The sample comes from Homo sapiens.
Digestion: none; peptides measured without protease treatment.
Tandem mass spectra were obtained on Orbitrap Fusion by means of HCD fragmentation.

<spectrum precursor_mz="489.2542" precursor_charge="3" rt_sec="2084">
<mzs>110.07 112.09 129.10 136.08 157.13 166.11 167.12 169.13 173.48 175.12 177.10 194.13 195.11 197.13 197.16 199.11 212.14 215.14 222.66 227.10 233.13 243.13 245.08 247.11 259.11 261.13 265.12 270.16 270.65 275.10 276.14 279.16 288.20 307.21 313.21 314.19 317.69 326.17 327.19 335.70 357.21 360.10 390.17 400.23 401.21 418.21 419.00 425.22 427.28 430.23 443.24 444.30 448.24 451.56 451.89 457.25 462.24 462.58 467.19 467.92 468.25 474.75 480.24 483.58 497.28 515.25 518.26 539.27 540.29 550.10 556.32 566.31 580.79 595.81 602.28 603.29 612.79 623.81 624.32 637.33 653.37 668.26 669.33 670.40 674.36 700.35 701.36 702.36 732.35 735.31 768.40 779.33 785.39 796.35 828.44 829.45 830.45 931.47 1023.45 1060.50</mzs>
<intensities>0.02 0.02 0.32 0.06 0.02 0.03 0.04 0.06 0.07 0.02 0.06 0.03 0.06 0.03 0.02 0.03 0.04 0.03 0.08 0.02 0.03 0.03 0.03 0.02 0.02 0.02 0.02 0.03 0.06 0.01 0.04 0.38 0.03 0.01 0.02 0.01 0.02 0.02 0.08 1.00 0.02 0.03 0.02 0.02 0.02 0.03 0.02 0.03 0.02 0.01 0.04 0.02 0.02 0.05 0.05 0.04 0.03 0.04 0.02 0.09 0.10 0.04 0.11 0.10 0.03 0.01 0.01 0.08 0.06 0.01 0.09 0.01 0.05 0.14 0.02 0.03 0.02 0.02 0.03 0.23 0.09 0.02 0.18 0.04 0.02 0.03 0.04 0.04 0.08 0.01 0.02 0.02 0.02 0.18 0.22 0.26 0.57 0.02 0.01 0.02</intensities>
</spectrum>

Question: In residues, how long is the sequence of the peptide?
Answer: It has 11 residues.

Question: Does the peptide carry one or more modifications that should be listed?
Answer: The answer is yes: oxidation on M2.

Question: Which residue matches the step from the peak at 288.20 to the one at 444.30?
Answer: The spacing of 156.10 matches arginine (R), whose residue mass is 156.10.

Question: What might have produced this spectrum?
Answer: KM(ox)IEYDPERRL
Reliability: 99%

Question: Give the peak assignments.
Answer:
mz,ion
112.09,immonium R-NH3
136.08,immonium Y
195.11,b3^2+
212.14,b2-CH4SO
222.66,y3^2+
259.11,b2-NH3
276.14,b2
288.20,y2
327.19,y5-NH3^2+
335.70,y5^2+
390.17,b6-NH3^2+
427.28,y3-NH3
444.30,y3
467.92,prec-CH4SO^3+
468.25,prec-CH4SO^3+ 13C
474.75,y7^2+
483.58,prec-NH3^3+
518.26,b4
539.27,y8^2+
556.32,y4-NH3
595.81,y9^2+
637.33,y10-CH4SO^2+
653.37,y5-NH3
669.33,y10^2+
670.40,y5
732.35,b6-CH4SO
768.40,y6-NH3
779.33,b6-NH3
796.35,b6
931.47,y7-NH3
1060.50,y8-NH3